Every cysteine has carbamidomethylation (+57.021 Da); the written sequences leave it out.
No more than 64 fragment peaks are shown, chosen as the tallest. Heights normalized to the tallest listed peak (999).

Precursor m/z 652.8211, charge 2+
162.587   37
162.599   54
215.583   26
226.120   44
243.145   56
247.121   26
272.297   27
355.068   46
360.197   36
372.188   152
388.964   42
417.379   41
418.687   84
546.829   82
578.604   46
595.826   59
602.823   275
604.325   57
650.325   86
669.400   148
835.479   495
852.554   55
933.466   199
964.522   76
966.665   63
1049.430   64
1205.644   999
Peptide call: NKEPS(ph)PVIGQR
Posterior probability: 90%
Formula: C52H90N17O20P
Calculated mass: 1303.6286 Da
Matched intensity: 36%
Bond coverage: 4 of 10
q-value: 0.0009
Residues the ladder does not order: N1-K2, P4-S5, P6-I8, G9-R11
Assigned peaks: 360.20 [y3]; 669.40 [y6]; 933.47 [y8]; 243.15 [b2]; 372.19 [b3]; 835.48 [y8-H3PO4]; 964.52 [y9-H3PO4]; 226.12 [b2-NH3]

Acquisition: The sample was taken from Carassius carassius. Protease for the digest: trypsin. MS instrument: Q Exactive.